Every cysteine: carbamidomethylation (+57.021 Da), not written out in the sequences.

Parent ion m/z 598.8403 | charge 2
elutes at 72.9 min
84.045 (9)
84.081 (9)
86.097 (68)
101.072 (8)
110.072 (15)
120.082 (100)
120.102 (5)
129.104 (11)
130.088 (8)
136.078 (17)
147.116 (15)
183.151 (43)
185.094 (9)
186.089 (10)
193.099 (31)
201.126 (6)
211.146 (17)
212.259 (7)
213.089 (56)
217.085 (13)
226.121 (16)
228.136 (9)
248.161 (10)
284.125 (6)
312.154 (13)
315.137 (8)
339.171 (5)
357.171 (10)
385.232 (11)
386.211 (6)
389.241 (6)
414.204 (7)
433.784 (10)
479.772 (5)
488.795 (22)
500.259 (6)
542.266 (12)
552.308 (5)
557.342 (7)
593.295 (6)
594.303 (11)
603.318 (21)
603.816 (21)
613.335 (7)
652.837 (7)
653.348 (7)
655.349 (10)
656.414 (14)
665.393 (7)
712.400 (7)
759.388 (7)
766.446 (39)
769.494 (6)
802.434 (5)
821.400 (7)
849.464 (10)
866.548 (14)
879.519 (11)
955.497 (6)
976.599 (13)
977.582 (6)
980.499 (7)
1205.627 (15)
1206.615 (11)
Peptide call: GYPITLYLEK (prob. 99%)
Calculated mass: 1195.6489 Da
Cleavages seen: 7 of 9
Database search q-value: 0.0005
Measured neutral mass: 1195.666 Da
Cleavage: one end was not made by the enzyme
Stretches of unproven order: G1-Y2, L8-E9
Annotation: 84.05 (imm E-H2O), 84.08 (imm K-NH3), 86.10 (imm L/I), 129.10 (y1-H2O), 130.09 (y1-NH3), 136.08 (imm Y), 147.12 (y1), 193.10 (a2), 389.24 (y3), 488.80 (y8++), 552.31 (y4), 665.39 (y5), 766.45 (y6), 879.52 (y7), 976.60 (y8)

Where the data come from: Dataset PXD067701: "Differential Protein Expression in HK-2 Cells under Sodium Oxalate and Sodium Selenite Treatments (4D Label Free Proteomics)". The sample under study is from Homo sapiens. The proteins had been digested by trypsin. Measured on Q Exactive (HCD).